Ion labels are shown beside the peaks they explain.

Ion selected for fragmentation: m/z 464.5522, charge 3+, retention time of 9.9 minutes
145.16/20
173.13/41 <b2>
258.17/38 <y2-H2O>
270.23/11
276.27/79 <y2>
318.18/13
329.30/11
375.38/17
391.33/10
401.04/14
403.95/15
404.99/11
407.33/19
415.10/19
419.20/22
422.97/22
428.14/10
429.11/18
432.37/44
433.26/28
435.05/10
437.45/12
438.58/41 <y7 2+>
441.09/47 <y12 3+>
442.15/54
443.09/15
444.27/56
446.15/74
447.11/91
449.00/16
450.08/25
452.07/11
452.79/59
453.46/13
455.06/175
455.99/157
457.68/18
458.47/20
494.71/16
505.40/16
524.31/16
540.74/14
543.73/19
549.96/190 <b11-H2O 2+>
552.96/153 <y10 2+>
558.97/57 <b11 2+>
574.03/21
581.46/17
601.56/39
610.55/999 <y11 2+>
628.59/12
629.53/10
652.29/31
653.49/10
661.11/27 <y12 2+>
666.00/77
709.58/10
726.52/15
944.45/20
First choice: ATDGGNPPKYDEK
P(correct): 99%
Other possibilities: -
PTMs: none
Calculated mass: 1390.6365 Da
Mass error: -1.2 ppm
Intensity explained: 53%
Bond coverage: 5 of 12
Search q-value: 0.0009
Order not fixed by the main ion series: G4-N6, P7-D11, E12-K13

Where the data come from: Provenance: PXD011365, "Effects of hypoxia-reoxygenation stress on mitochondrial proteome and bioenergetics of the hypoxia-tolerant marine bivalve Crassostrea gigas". organism=Magallana gigas. Sample details: material: gill mitochondria. Protease: trypsin. Fragmentation | CID. Expect fragment mass errors of up to 0.5 m/z.